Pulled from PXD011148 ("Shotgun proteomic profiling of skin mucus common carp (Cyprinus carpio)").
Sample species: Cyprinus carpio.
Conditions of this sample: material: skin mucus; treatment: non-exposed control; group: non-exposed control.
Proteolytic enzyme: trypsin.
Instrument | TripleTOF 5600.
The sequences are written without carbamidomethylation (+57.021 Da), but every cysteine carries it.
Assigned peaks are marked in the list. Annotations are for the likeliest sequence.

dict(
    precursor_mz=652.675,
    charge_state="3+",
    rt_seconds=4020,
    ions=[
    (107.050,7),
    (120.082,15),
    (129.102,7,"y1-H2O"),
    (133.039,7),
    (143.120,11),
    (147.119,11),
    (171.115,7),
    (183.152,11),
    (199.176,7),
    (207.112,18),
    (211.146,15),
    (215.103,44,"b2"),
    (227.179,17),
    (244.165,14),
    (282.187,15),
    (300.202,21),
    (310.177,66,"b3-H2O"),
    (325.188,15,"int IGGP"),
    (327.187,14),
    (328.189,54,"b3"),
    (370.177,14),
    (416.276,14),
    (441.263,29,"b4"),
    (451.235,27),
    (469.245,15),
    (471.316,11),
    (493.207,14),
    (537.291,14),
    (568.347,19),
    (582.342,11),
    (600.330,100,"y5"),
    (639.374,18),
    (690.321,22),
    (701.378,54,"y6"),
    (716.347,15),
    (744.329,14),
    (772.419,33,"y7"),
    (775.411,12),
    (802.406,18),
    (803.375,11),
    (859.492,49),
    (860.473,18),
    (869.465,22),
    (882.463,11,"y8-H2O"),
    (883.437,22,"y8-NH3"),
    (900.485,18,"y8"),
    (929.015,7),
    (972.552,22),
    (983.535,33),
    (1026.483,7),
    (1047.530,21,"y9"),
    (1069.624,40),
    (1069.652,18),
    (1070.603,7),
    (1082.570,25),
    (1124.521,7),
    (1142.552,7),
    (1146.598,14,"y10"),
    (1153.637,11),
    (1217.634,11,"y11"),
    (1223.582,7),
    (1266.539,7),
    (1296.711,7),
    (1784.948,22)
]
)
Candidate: (+42.01)-ATLIGGPSAVM(+15.99)QATPEVQK
Reliability: very strong, 99%
Alternatives: none close
Mods: acetylation on the N-terminus and oxidation on M11
Matched intensity: 40%
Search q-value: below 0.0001
Observed mass: 1955.003 Da
Residues the ladder does not order: A1-T2, G5-S8, P15-K19